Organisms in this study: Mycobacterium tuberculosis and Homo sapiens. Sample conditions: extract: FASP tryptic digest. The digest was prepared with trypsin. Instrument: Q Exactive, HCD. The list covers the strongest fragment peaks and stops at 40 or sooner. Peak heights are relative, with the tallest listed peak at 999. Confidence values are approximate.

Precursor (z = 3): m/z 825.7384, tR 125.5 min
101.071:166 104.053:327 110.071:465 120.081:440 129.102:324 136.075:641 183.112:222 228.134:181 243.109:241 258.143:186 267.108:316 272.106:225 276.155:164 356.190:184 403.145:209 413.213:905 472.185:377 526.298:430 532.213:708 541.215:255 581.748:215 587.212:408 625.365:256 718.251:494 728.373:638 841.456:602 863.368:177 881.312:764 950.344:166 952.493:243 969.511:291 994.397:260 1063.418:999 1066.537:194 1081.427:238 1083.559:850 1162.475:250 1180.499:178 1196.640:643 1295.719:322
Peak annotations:
y2: 276.155
y3: 413.213
y4: 526.298
y5: 625.365
y6: 728.373
y7: 841.456
y8: 969.511
y9: 1083.559
y10: 1196.640
y11: 1295.719
b3: 403.145
b6: 718.251
b7: 881.312
b8: 994.397
b9: 1081.427
b10: 1180.499
y1-H2O: 129.102
y2-H2O: 258.143
y8-NH3: 952.493
y9-NH3: 1066.537
b9-H2O: 1063.418
b10-H2O: 1162.475
internal LN: 228.134
internal NQ: 243.109
internal HE: 267.108
internal PC(+71.04): 272.106
internal LNQ: 356.190
internal PC(+71.04)AE: 472.185
internal PC(+71.04)AED: 587.212
Imm-Q: 101.071
Imm-M: 104.053
Imm-H: 110.071
Imm-Y: 136.075
Proposed peptides: {"MPC(+71.04)AEDYLSVVLNQLCVLHEK": "55%", "PMC(+71.04)AEDYLSVVLNQLCVLHEK": "5%"}
The order of two neighbouring residues is in doubt.
Precursor neutral mass: 2474.193 Da